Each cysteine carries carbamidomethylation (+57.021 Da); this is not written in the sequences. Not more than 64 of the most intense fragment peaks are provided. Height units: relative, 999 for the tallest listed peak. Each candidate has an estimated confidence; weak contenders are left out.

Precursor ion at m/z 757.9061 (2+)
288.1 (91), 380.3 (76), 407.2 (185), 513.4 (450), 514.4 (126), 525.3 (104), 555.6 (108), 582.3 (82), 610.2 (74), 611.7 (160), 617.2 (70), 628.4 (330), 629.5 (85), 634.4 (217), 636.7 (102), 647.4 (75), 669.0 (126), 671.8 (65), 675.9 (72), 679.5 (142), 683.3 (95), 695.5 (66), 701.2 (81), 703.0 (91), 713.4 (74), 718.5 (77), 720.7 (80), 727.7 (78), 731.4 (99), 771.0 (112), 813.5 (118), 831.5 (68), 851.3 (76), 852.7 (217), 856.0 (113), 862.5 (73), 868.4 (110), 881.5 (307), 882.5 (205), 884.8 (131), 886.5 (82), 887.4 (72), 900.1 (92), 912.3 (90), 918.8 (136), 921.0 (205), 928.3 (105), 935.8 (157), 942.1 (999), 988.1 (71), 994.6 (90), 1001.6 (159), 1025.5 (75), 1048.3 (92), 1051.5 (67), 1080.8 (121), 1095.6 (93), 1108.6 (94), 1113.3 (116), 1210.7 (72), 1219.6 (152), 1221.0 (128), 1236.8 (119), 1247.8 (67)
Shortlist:
#1 [Formyl]-HIQNIDIQHLAGK | 85%
Modifications: formylation on the N-terminus | Monoisotopic mass: 1513.8001 Da | Protein: Apolipoprotein B-100 (APOB, P04114) | Neutral mass: 1513.798 Da | Residues whose order the peaks leave open: H1-I2, D6-I7, H9-K13
Annotated peaks:
407.2  b3
525.3  y5
617.2  b5-NH3
634.4  b5
731.4  b6-H2O
862.5  b7
881.5  y8
882.5  y8+i
994.6  y9
1108.6  y10
1219.6  y11-NH3
1236.8  y11

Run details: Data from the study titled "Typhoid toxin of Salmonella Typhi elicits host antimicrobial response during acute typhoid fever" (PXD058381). Biological source: Homo sapiens. Conditions of this sample: material: blood plasma, immunodepleted of 14 abundant proteins. Digestion enzyme: trypsin. Fragmentation was carried out by CID, with LTQ Orbitrap Elite as the instrument. Low-resolution MS/MS; allow 0.5 m/z on fragment masses.